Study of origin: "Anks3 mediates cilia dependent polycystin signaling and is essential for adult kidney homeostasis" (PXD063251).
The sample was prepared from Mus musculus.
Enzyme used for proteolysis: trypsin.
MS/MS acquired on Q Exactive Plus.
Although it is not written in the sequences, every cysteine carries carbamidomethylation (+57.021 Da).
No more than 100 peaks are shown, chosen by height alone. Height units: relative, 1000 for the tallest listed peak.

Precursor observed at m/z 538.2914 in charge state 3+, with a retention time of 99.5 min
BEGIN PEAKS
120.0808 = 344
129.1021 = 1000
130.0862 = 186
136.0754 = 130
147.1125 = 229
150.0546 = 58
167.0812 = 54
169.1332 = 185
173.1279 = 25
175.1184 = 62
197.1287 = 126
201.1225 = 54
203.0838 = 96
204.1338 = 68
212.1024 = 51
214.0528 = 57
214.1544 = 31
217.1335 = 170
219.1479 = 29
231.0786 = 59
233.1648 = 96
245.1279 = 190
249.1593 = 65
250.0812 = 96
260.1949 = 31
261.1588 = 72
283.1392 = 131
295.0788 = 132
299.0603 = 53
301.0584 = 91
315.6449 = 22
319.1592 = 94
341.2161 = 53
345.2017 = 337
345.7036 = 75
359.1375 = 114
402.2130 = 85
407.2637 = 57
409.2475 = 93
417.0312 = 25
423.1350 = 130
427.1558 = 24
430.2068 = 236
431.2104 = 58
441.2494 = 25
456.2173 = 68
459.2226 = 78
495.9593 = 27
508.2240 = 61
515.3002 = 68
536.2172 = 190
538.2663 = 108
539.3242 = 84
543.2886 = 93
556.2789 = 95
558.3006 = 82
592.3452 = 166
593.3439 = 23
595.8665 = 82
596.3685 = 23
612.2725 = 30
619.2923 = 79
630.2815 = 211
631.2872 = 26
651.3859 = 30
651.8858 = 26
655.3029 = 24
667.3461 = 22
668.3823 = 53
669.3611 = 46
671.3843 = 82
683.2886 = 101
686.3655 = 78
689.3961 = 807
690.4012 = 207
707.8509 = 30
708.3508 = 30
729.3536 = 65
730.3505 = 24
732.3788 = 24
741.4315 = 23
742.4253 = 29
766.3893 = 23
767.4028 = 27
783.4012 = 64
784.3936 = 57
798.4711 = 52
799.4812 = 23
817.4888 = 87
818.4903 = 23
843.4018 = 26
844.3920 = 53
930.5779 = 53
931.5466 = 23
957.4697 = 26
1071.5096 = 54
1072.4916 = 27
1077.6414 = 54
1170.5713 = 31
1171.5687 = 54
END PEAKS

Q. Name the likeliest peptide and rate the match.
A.
1. M[+15.9949]M[+15.9949]QIFIKPGGAFIK [99%]

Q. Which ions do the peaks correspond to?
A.
147.11: y(1)
260.19: y(2)
407.26: y(3)
204.13: y(3)(2+)
592.35: y(6)
689.40: y(7)
345.20: y(7)(2+)
817.49: y(8)
409.25: y(8)(2+)
930.58: y(9)
1077.64: y(10)
595.87: y(11)(2+)
295.08: b(2)
423.14: b(3)
536.22: b(4)
683.29: b(5)
129.10: y(1)-18
130.09: y(1)-17
651.39: y(12)-17(2+)
231.08: b(2)-64
359.14: b(3)-64
619.29: b(5)-64
508.22: a(4)
212.10: int PGG
283.14: int PGGA
430.21: int PGGAF
543.29: int PGGAFI
120.08: immonium F
345.70: y(7)(2+) isotope
431.21: int PGGAF isotope
593.34: y(6) isotope
596.37: y(11)(2+) isotope
651.89: y(12)-17(2+) isotope
690.40: y(7) isotope
818.49: y(8) isotope

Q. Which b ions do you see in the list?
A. b2, b3, b4 and b5.